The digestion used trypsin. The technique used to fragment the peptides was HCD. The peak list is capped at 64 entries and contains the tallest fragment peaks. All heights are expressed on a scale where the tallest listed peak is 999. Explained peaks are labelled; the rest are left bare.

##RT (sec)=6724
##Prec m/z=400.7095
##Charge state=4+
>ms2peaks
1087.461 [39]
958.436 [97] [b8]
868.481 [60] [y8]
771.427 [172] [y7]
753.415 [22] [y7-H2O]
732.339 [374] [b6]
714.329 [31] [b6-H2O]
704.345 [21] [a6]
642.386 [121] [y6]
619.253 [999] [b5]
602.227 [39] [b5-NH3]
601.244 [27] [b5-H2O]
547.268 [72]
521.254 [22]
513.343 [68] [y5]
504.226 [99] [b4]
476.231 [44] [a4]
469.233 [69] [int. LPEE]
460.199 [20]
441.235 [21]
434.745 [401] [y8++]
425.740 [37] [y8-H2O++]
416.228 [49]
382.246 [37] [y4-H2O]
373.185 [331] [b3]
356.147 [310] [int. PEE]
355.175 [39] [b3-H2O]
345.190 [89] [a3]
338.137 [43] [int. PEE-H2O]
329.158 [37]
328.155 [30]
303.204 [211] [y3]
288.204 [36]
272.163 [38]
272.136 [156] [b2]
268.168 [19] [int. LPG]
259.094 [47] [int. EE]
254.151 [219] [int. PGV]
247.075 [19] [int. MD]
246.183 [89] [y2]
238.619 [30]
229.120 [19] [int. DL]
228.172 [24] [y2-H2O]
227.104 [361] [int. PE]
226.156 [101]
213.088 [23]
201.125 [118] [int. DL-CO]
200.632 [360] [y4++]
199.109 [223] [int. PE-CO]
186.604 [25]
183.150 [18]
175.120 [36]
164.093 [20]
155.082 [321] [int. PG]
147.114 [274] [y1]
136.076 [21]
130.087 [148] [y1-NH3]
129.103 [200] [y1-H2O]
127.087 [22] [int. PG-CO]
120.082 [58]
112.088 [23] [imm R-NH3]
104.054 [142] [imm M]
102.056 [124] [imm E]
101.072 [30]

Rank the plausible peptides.
RDTMDLPEELPGVK
Posterior probability: 99%

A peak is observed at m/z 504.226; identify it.
m/z 504.226 is identified as b4, representing the first 4 residues (RDTM), charge 1+.

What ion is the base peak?
At m/z 619.253 the ion is b5, which denotes the first 5 residues (RDTMD), charge 1+.